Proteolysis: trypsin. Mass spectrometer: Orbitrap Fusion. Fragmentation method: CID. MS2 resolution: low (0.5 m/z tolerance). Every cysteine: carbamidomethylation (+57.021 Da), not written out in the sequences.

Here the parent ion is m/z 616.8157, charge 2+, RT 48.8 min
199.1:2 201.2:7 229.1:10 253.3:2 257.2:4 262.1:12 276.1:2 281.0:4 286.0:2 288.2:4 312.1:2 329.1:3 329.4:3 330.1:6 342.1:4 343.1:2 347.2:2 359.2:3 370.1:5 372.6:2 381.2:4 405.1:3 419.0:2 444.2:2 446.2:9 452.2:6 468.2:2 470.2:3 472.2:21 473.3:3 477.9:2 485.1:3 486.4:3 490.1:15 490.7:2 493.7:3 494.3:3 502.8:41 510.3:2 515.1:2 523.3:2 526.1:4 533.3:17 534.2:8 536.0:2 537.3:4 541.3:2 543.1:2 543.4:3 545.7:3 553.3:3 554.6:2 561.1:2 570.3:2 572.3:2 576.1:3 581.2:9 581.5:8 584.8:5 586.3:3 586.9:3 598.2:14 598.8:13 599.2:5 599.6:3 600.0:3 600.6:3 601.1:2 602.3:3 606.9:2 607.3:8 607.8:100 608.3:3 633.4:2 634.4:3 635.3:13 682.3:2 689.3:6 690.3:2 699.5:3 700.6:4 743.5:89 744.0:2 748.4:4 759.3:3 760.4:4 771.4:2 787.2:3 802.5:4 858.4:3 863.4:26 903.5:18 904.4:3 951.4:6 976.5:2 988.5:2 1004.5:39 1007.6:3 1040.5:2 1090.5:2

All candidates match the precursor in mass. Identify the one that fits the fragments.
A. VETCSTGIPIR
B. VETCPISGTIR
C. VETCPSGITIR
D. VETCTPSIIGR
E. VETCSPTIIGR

Candidate B. Matching the b and y ions to the spectrum gives 11 for A, 15 for B, 11 for C, 10 for D and 10 for E.

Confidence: confident, 99%
Fragment matches:
a2: 201.2
b2: 229.1
y2: 288.2
b3: 330.1
y4: 446.2
b4-H2O: 472.2
b4-H2O iso1: 473.3
b4: 490.1
y9++: 502.8
y5: 533.3
p-H2O++: 607.8
b6-H2O: 682.3
y7: 743.5
y8: 903.5
y8 iso1: 904.4
y9: 1004.5
b10-H2O: 1040.5